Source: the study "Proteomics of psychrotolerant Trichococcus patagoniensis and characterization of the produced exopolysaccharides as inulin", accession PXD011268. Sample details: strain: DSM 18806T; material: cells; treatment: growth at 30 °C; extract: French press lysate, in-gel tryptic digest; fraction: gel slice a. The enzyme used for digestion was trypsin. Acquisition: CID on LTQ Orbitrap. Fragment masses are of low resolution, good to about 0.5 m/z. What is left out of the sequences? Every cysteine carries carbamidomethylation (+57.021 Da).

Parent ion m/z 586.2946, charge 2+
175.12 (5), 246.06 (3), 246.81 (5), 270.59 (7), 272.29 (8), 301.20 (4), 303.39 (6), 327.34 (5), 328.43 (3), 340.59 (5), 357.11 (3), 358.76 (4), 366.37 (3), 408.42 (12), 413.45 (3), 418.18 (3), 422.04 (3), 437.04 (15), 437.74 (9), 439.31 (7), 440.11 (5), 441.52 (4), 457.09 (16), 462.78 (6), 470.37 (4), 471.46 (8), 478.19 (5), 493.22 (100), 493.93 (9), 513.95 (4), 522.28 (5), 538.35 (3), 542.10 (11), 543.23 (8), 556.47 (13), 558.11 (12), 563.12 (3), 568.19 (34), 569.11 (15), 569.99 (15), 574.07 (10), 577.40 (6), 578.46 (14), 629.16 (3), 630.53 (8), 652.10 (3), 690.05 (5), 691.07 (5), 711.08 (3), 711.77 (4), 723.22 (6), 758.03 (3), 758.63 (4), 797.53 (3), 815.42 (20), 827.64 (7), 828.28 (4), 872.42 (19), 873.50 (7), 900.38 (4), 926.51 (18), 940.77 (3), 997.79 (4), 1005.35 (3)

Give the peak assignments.
y_1 +R at 175.12; y_2 +A at 246.06; y_7 at 815.42; y_7^2 at 408.42; y_8 +G at 872.42; y_8^2 at 437.04; y_9^2 +I at 493.22; b_4 at 357.11; b_9 at 926.51; a_3 at 272.29; y_8 isotope at 873.50

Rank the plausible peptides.
ADIGGEHFVAR (0.99)

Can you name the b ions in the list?
b4 and b9.

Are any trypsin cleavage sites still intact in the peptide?
None present.

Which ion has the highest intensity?
You are looking at y_9^2 at m/z 493.22, which corresponds to the last 9 residues (IGGEHFVAR), charge 2+.

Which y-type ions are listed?
y1, y2, y7, y8 and y9.